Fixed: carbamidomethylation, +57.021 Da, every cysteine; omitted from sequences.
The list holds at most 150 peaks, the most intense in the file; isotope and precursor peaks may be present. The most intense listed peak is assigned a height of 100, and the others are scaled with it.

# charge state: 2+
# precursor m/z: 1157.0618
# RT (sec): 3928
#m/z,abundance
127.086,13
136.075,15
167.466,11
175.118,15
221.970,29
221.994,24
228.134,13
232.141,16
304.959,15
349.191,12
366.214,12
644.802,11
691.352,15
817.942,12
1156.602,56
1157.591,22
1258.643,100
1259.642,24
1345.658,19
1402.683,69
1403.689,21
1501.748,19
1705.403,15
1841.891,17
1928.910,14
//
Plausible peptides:
1. YGGPPPGWVGSPPPSGSEVYIGR (90%)
Calculated monoisotopic mass: 2312.1226 Da | Error: -5.8 ppm | Cleavages seen: 7 of 22 | Precursor neutral mass: 2312.109 Da | Residues whose order the peaks leave open: Y1-P5, P6-W8, P12-I21
Annotated peaks:
- y1, 175.12
- y2, 232.14
- y12, 1258.64
- y13, 1345.66
- y14, 1402.68
- y15, 1501.75
- y18, 1841.89
- Imm-Y, 136.08
- y12 M+1, 1259.64
- y14 M+1, 1403.69

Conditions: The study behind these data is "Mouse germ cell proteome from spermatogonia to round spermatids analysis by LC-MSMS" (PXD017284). Organism(s): Mus musculus. The sample: material: male germ cells; fraction: fraction 4. Digestion enzyme: trypsin. MS2 spectra: HCD, acquired on Q Exactive HF.